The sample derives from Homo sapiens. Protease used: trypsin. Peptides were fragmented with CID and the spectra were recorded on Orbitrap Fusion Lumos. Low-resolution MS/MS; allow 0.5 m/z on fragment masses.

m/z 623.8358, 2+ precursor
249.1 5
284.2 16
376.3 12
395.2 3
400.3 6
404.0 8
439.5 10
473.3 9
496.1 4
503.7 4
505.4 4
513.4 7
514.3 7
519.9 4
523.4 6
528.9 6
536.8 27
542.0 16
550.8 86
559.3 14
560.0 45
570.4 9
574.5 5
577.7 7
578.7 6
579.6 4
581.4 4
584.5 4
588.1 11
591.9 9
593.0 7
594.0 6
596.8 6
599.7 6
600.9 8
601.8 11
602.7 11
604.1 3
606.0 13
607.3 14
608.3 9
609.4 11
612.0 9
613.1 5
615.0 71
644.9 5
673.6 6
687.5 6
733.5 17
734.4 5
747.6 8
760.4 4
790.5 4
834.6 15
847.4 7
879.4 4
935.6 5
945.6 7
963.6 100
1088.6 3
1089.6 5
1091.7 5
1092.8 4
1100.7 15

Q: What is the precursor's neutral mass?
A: 1245.657 Da, the result of (m/z minus 1.00728) times 2.

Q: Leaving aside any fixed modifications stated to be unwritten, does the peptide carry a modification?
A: Yes. The peptide carries the following: a TMT 6/10/11-plex tag on the N-terminus.

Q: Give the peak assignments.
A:
y(2)	284.2
y(4)	514.3
y(7)	847.4
b(2)	400.3
b(3)	513.4
b(4)	570.4
b(5)	733.5
b(6)	834.6
b(7)	963.6
b(8)	1100.7
b(8)^2	550.8
y(3)-H2O	395.2
b(7)-H2O	945.6
a(7)	935.6
precursor-H2O^2	615.0

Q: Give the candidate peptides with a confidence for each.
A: [TMT6plex]-GILGYTEHQ - 0.99

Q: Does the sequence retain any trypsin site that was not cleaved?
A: No, none.

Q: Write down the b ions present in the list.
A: b2, b3, b4, b5, b6, b7 and b8.

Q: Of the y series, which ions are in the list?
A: y2, y4 and y7.

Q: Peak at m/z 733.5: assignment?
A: What appears at m/z 733.5 is b(5), namely the first 5 residues (GILGY), charge 1+.